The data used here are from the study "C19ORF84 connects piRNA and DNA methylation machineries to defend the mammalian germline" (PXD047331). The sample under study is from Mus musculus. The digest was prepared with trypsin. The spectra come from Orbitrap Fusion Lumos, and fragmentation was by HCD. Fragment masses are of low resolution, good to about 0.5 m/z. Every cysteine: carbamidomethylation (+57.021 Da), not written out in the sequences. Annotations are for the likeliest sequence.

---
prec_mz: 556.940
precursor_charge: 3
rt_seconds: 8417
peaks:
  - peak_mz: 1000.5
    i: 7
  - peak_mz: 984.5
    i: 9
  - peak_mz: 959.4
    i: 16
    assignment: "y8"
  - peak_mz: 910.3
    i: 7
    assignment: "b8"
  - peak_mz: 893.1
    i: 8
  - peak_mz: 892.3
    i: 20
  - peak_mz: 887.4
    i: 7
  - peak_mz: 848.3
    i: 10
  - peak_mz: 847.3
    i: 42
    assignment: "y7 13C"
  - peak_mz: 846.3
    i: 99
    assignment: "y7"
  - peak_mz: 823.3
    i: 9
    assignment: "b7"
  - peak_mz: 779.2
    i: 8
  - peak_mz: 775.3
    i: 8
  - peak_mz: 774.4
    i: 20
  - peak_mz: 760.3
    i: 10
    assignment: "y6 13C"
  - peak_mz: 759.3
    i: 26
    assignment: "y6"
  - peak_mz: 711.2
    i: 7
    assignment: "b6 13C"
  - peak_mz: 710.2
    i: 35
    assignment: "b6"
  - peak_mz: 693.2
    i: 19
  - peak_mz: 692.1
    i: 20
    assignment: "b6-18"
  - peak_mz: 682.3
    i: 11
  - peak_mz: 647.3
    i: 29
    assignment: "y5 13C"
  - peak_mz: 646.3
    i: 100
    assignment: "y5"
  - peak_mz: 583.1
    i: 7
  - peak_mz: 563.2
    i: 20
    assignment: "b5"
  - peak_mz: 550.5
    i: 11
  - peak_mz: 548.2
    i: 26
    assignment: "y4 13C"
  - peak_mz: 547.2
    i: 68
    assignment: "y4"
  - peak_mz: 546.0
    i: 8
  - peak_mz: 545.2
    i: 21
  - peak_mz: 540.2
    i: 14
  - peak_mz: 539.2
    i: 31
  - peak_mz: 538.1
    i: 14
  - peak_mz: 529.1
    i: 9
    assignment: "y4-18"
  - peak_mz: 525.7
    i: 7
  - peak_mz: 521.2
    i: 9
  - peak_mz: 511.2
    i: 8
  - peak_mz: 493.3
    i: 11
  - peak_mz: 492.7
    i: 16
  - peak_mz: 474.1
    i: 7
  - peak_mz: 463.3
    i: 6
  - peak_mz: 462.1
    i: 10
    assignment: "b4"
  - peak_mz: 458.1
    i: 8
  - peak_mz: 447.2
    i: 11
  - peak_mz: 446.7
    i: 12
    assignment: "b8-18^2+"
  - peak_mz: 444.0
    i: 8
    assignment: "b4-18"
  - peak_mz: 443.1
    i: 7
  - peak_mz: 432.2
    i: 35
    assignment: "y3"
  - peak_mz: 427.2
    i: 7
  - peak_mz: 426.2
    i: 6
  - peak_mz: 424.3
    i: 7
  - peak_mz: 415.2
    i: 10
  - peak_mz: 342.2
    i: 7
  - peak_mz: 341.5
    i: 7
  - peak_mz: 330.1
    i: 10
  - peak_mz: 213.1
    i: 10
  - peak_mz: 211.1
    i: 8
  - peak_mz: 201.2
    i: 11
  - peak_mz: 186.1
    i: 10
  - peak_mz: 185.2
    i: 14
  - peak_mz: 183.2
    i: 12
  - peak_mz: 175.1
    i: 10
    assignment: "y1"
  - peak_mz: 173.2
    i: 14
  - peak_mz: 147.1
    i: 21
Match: M[+15.9949]ADQTFISIVDWAR
Estimated confidence: 99%
Not ruled out: none close
Formula: C74H113N19O23S | Calculated mass: 1667.7977 Da | Bonds covered: 9 of 13 | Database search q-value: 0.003 | Source protein: Steroidogenic factor 1 (Nr5a1, P33242) | Protein positions: 269-282